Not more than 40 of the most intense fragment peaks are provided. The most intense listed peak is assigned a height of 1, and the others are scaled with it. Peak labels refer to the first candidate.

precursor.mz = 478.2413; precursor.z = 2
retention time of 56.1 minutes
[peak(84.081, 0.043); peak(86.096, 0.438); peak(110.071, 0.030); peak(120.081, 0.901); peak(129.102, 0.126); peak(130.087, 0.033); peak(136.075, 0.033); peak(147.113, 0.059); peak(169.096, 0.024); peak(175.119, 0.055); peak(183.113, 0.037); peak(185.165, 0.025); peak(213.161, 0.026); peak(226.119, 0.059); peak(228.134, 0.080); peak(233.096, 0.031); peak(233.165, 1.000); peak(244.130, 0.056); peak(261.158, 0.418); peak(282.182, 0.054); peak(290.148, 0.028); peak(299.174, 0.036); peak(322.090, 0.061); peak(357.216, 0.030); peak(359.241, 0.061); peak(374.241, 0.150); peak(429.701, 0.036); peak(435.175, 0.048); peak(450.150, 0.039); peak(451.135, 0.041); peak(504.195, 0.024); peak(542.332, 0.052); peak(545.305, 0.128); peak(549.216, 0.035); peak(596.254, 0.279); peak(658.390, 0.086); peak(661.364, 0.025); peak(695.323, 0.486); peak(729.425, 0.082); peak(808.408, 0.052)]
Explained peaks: 84.081 is imm(K-NH3); 86.096 is imm(L/I); 120.081 is imm(F); 129.102 is y1-H2O; 130.087 is y1-NH3; 147.113 is y1; 185.165 is internal IV-CO; 213.161 is internal IV; 228.134 is internal LN; 233.165 is a2; 244.130 is y2-NH3; 261.158 is b2; 322.090 is internal VC(+119.00); 357.216 is y3-NH3; 374.241 is y3; 435.175 is internal IVC(+119.00); 450.150 is internal C(+119.00)LN; 549.216 is internal VC(+119.00)LN; 596.254 is y4; 695.323 is b5; 808.408 is y6
Proposed sequence: FIVC(+119.00)LNK (0.90)
Calculated mass: 954.4667 Da
Share of listed intensity explained: 83%
Cleavages seen: 6 of 6
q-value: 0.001
Taxon: Homo sapiens
Residues the ladder does not order: none

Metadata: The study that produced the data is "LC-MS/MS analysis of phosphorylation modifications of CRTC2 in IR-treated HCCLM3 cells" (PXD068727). Biological source: Homo sapiens. Experimental condition: strain: HCCLM3; material: cells; treatment: ionizing irradiation; extract: CRTC2 pull-down, tryptic digest. Digestion of the proteins employed trypsin. Note that the data were acquired on Orbitrap Eclipse with HCD fragmentation.